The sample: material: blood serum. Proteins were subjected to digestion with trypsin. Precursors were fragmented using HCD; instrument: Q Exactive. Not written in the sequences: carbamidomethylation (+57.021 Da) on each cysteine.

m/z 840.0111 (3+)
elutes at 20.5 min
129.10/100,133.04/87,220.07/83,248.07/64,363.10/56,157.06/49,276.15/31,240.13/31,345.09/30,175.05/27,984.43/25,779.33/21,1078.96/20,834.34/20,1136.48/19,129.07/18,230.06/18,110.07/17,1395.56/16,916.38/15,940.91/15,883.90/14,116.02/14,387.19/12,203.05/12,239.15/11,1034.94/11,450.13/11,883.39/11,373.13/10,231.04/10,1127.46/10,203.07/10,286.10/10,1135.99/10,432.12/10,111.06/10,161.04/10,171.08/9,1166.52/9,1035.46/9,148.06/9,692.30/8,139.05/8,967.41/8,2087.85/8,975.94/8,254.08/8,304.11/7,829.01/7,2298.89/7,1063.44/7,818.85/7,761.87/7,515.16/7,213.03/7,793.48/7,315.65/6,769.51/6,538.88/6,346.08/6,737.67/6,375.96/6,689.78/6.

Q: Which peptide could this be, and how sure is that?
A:
1. CSDSTSDLEKACTFHSCQQKE (prob. 99%)

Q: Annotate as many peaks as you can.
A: y1 = 148.06, y2 = 276.15, y5 = 692.30, y6 = 779.33, y7 = 916.38, y11 = 1395.56, y14^2 = 883.39, y15^2 = 940.91, y16^2 = 984.43, y17^2 = 1034.94, y19^2 = 1135.99, b2 = 248.07, b3 = 363.10, b4 = 450.13, y3-NH3 = 387.19, y11-NH3^2 = 689.78, y19-NH3^2 = 1127.46, b2-H2O = 230.06, b3-H2O = 345.09, b4-H2O = 432.12, a1 = 133.04, a2 = 220.07, precursor-NH3^3 = 834.34, internal SD = 203.07, internal DST-H2O = 286.10, internal DST = 304.11, immonium H = 110.07

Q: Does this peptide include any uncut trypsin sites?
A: 2 missed: after K10 and K20.